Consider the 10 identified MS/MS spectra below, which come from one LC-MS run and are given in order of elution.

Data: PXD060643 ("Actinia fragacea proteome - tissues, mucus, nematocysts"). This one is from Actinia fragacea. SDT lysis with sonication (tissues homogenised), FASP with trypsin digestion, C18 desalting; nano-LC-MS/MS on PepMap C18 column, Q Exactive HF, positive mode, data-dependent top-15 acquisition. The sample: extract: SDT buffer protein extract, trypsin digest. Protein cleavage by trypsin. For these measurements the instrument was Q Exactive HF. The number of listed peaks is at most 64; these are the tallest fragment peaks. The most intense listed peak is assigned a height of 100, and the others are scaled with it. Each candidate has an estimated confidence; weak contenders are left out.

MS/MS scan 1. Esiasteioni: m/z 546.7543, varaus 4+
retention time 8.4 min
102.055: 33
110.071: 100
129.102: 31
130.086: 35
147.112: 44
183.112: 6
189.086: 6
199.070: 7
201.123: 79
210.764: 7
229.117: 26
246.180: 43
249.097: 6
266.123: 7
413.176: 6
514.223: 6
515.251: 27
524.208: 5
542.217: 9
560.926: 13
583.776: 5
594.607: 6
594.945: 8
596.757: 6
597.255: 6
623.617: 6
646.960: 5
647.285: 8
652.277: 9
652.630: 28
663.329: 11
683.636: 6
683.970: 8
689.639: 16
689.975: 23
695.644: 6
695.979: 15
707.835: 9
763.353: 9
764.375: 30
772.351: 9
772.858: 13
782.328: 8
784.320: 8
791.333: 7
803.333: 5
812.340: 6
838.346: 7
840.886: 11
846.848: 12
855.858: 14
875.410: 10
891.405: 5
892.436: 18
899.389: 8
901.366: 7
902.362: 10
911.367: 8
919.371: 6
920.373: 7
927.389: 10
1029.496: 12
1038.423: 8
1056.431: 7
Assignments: y1 147.112, y2 246.180, y6 663.329, y7 764.375, y8 892.436, y9 1029.496, y9++ 515.251, y10++ 583.776, y12++ 707.835, y13++ 772.351, y14++ 840.886, y14+++ 560.926, y15++ 891.405, y15+++ 594.607, y16+++ 623.617, y17+++ 652.630, y18+++ 695.644, b2 229.117, y1-H2O 129.102, y1-NH3 130.086, y8-NH3 875.410, y13-H2O++ 763.353, a2 201.123, int(ST) 189.086, int(HQ) 266.123, int(SSTH) 413.176, imm(E) 102.055, imm(H) 110.071, y15+++ iso1 594.945, y18+++ iso1 695.979, y13++ iso1 772.858
First choice: VESSTHETFHHQTSNSEVK, very strong

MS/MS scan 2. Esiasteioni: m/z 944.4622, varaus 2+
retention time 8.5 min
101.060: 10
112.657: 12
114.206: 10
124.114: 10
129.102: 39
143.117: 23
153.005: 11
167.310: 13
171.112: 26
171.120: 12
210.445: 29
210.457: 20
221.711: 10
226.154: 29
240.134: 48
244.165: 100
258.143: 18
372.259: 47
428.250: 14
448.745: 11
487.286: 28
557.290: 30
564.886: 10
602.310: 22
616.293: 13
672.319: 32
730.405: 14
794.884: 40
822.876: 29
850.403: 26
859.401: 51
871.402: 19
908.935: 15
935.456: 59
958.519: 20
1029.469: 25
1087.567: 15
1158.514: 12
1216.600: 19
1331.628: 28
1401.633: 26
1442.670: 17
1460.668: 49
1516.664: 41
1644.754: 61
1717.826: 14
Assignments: y2 244.165, y3 372.259, y4 487.286, y5 602.310, y6 730.405, y8 958.519, y9 1087.567, y10 1216.600, y11 1331.628, y12 1460.668, y13++ 794.884, y14++ 859.401, y15++ 908.935, b2 171.112, b4 428.250, b5 557.290, b6 672.319, b9 1029.469, b10 1158.514, b12 1401.633, b13 1516.664, b14 1644.754, b14++ 822.876, b15++ 871.402, y1-H2O 129.102, y2-H2O 226.154, y12-H2O 1442.670, y14-H2O++ 850.403, a2 143.117, precursor-H2O++ 935.456, int(EK-H2O) 240.134, int(EK) 258.143
First choice: AVEKEDEEVEKDDKPK, very strong

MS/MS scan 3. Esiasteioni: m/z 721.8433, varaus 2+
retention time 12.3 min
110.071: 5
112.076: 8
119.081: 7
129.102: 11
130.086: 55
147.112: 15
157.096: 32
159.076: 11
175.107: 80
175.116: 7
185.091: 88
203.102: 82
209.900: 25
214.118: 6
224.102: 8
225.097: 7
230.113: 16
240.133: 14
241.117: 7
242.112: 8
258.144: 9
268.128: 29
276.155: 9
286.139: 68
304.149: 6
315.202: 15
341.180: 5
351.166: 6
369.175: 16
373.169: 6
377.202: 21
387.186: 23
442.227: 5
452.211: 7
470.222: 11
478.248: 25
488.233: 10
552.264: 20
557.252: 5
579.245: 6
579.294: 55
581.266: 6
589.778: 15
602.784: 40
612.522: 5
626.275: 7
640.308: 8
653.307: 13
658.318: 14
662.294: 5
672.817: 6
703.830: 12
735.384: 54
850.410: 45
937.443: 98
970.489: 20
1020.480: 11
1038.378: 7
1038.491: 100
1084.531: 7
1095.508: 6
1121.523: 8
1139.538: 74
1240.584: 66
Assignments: y1 147.112, y2 276.155, y3 377.202, y4 478.248, y5 579.294, y7 735.384, y8 850.410, y9 937.443, y10 1038.491, y11 1139.538, y12 1240.584, b2 203.102, b3 304.149, y1-H2O 129.102, y1-NH3 130.086, y2-H2O 258.144, y10-H2O 1020.480, y11-H2O 1121.523, b2-H2O 185.091, b3-H2O 286.139, b4-H2O 387.186, b5-H2O 488.233, a2 175.107, int(GV) 157.096, int(DGVT) 373.169
First choice: TTTTTSDGVTTTEK, very strong

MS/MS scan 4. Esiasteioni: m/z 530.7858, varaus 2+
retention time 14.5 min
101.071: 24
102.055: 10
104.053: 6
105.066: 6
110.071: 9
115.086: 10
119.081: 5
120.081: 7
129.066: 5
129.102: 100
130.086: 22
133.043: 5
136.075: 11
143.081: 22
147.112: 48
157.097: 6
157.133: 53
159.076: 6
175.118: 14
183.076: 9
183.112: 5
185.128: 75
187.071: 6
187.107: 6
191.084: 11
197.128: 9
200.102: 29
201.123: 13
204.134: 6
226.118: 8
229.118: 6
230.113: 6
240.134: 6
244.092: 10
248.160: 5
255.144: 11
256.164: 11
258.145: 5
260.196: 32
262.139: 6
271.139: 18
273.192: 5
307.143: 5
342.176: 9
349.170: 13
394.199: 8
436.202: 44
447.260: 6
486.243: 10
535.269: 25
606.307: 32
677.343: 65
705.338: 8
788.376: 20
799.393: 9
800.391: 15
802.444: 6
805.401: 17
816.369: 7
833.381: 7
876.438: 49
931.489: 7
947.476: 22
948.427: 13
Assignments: y1 147.112, y2 262.139, y3 349.170, y4 436.202, y5 535.269, y6 606.307, y7 677.343, y8 805.401, y9 876.438, y10 947.476, b2 185.128, b3 256.164, y1-H2O 129.102, y1-NH3 130.086, y8-NH3 788.376, y8-H2O++ 394.199, a2 157.133, int(AA-CO) 115.086, int(AA) 143.081, int(VS) 187.107, int(AQ) 200.102, int(AVS-H2O) 240.134, int(AVS) 258.145, int(AAQ) 271.139, int(AAQA) 342.176, imm(Q) 101.071
First choice: LAAQAAVSSDK, very strong

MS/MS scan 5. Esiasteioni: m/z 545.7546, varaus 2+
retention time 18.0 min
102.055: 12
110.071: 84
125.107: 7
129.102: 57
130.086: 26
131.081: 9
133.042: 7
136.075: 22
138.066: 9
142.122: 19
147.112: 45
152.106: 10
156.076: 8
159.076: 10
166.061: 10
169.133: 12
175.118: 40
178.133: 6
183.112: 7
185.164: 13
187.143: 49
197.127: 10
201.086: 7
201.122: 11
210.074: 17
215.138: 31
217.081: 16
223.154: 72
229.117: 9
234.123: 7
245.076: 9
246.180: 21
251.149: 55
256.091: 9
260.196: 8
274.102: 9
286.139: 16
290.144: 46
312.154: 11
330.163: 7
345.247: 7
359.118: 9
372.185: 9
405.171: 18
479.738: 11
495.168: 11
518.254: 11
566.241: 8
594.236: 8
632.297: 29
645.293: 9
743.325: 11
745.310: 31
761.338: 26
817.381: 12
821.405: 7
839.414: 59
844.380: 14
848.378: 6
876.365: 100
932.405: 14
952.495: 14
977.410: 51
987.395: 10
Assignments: y1 175.118, y2 290.144, y3 405.171, y4 518.254, y5 632.297, y6 761.338, y7 876.365, y8 977.410, b2 215.138, b3 330.163, y6-H2O 743.325, b2-H2O 197.127, b3-H2O 312.154, a2 187.143, int(DEN) 359.118, imm(E) 102.055
First choice: LTDENIDDR, very strong

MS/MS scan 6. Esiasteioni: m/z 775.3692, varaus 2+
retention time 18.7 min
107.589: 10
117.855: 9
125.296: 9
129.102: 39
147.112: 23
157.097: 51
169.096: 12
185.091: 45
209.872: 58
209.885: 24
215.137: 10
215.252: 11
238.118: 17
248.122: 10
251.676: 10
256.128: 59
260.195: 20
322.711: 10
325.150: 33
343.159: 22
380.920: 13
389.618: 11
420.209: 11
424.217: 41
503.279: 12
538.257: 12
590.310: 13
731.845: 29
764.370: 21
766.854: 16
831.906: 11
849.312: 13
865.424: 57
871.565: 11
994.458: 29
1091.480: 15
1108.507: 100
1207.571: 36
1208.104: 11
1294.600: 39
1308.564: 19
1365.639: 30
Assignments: y1 147.112, y2 260.195, y4 503.279, y5 590.310, y7 764.370, y8 865.424, y9 994.458, y10 1108.507, y11 1207.571, y12 1294.600, y13 1365.639, y14++ 731.845, b2 185.091, b3 256.128, b4 343.159, y1-H2O 129.102, y10-NH3 1091.480, b3-H2O 238.118, b4-H2O 325.150, b5-H2O 424.217, b6-H2O 538.257, a2 157.097, precursor-NH3++ 766.854, int(PA) 169.096
First choice: SPASVNETSSSNELK, very strong

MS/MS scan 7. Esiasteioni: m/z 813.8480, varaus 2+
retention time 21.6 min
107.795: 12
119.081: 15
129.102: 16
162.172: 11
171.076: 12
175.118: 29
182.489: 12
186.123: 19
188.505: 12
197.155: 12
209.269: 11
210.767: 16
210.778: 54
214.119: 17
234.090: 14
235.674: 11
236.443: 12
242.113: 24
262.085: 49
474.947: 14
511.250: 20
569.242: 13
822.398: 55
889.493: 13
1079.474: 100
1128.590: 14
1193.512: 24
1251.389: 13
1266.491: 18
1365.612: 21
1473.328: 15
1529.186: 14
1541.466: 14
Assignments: y5 511.250, y8 822.398, y10 1079.474, y11 1193.512, y13 1365.612, b2 262.085, y1-H2O 129.102, a2 234.090, int(PC(cam)PVD) 569.242
First choice: TC(cam)ATNPC(cam)PVDGGYSK, strong

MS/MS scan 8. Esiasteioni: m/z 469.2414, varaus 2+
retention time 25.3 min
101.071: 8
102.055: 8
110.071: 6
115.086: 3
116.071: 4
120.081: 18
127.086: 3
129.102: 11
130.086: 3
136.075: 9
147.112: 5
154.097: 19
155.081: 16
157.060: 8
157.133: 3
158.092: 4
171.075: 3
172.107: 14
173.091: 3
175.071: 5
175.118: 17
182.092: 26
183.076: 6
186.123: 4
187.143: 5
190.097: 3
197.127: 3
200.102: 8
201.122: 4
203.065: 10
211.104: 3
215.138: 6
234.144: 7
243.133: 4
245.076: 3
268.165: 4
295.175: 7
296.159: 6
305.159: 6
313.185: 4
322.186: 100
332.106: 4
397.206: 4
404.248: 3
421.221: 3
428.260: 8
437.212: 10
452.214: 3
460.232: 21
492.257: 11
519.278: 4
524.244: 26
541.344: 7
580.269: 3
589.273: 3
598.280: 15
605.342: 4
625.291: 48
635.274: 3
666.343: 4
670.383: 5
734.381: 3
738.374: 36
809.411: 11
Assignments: y1 175.118, y2 322.186, y3 437.212, y4 524.244, y5 625.291, y6 738.374, y7 809.411, b2 200.102, b3 313.185, y1-NH3 158.092, y2-NH3 305.159, b2-H2O 182.092, b2-NH3 183.076, b3-H2O 295.175, b3-NH3 296.159, b4-NH3 397.206, b6-H2O 598.280, a1 101.071, a2 172.107, precursor-H2O++ 460.232, int(SD-CO) 175.071, int(LT-CO) 187.143, int(LT-H2O) 197.127, int(SD) 203.065, int(LT) 215.138, imm(F) 120.081
First choice: QALTSDFR, very strong

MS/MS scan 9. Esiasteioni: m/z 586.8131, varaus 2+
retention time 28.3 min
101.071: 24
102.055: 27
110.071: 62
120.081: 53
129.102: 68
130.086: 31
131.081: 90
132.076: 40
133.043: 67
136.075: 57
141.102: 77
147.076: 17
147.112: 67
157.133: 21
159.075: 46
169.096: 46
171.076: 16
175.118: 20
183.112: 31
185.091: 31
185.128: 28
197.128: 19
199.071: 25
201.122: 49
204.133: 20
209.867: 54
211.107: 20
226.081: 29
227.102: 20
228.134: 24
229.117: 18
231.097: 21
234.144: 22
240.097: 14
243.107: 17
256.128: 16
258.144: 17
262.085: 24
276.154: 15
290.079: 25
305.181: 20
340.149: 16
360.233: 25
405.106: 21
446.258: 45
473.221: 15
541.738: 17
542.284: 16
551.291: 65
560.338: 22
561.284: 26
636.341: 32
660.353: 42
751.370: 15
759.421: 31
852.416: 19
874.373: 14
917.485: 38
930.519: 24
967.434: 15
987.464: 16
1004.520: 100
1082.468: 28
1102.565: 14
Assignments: y1 147.112, y2 276.154, y4 446.258, y5 561.284, y6 660.353, y7 759.421, y9 917.485, y10 1004.520, y11++ 551.291, b2 169.096, b3 256.128, y1-H2O 129.102, y1-NH3 130.086, y2-H2O 258.144, y11-H2O++ 542.284, a2 141.102, a3 228.134, imm(E) 102.055
First choice: APSGTVVDGLEK, very strong

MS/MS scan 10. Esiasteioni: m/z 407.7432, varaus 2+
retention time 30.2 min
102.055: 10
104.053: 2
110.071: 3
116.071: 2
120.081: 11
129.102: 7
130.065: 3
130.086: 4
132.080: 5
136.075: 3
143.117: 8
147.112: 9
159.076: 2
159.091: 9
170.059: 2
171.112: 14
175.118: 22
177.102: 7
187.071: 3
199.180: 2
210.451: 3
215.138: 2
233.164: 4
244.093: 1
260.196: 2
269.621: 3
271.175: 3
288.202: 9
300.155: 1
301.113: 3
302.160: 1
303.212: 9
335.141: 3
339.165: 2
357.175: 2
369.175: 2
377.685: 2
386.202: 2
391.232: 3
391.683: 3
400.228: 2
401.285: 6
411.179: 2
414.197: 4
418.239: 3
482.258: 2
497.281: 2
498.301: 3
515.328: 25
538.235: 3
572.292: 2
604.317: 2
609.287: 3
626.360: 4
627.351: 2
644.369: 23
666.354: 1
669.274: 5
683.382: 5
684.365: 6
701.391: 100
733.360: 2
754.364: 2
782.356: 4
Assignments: y1 175.118, y2 288.202, y3 401.285, y4 515.328, y5 644.369, b2 171.112, b3 300.155, b4 414.197, y2-NH3 271.175, y4-NH3 498.301, y5-H2O 626.360, a2 143.117, a4 386.202, int(ENI-H2O) 339.165, int(ENI) 357.175, imm(E) 102.055
First choice: VAENILR, strong